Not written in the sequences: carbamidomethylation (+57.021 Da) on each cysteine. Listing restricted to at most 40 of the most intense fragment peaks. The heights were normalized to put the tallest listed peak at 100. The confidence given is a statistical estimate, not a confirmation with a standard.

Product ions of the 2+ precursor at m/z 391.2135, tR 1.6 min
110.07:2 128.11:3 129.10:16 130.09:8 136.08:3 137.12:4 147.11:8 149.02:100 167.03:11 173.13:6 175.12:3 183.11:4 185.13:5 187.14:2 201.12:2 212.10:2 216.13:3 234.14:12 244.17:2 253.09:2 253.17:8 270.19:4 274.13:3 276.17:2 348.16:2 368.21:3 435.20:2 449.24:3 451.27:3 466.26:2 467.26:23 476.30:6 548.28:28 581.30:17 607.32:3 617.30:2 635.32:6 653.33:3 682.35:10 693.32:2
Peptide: VTNPNAR(+10)
Assignment confidence: 98%
Formula: C25[13C]6H54N8[15N]4O11
Precursor error: +0.9 ppm
Explained intensity: 21%
Bond coverage: 4 of 6
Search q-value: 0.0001
From protein: Large ribosomal subunit protein eL32 (RPL32, P62910)
Location: 122-128
Species: Homo sapiens
Observed mass: 780.412 Da
Fragment annotation:
- 467.26: y4
- 581.30: y5
- 682.35: y6
- 173.13: a2
- 185.13: y1
- 183.11: b2-H2O
- 201.12: b2

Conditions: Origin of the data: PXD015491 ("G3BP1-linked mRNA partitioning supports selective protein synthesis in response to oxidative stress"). The sample under study is from Homo sapiens. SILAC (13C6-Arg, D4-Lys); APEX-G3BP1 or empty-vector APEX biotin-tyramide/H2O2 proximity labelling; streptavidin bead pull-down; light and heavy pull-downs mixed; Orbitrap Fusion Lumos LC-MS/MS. Sample details: strain: PC-3; material: cells; extract: streptavidin pull-down of APEX-biotinylated proteins; silac mix: light empty-vector APEX control and heavy APEX-G3BP1. The peptides result from digestion with trypsin. Setup: Orbitrap Fusion Lumos, HCD.